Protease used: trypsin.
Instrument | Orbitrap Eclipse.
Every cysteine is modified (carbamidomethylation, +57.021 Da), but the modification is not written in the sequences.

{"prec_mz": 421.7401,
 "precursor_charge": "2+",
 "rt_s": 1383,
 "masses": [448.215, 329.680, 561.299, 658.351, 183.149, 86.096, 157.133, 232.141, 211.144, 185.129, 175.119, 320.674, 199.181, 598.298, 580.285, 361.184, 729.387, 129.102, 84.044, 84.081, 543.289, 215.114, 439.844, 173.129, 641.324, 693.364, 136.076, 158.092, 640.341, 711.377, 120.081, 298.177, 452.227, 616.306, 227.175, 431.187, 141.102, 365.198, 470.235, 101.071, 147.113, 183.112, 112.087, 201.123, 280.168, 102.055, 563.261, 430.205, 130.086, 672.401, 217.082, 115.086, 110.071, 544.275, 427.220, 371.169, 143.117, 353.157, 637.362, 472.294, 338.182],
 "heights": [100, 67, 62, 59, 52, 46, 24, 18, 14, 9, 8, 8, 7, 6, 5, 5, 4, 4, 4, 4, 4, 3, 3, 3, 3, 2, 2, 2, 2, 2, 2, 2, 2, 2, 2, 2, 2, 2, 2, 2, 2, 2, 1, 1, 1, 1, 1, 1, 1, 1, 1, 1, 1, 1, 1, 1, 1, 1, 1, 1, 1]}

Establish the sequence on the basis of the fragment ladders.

The precursor's neutral mass is 841.466 Da, given m/z 421.7401 and charge 2+.

From the C-terminus, the y series, with water plus one proton (19.018) as its origin:
y1 175.119: +156.101 = R
y2 232.141: +57.022 = G
y3 361.184: +129.043 = E
y4 448.215: +87.031 = S
y5 561.299: +113.084 = L/I
y6 658.351: +97.052 = P
y7 729.387: +71.036 = A
Spacing between the final y ion and MH+: 113.09 = L/I

Sequence matched: LAPLSEGR (theoretical mass 841.466 Da). The masses do not tell L from I, so that choice is not read from the ladders.

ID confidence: firm, 99%
Matched peaks: imm(E-H2O) 84.044, imm(L/I) 86.096, imm(E) 102.055, imm(R-NH3) 112.087, a2 157.133, y1-NH3 158.092, LS-CO internal 173.129, y1 175.119, LS-H2O internal 183.112, PL-CO internal 183.149, b2 185.129, LS internal 201.123, PL internal 211.144, y2-NH3 215.114, SE internal 217.082, y2 232.141, PLS-H2O internal 280.168, PLS internal 298.177, y6-H2O^2+ 320.674, y6^2+ 329.680, y3 361.184, y7^2+ 365.198, PLSE internal 427.220, y4-H2O 430.205, y4-NH3 431.187, y4 448.215, y5-H2O 543.289, y5-NH3 544.275, y5 561.299, y6-H2O 640.341, y6-NH3 641.324, y6 658.351, y7-H2O 711.377, y7 729.387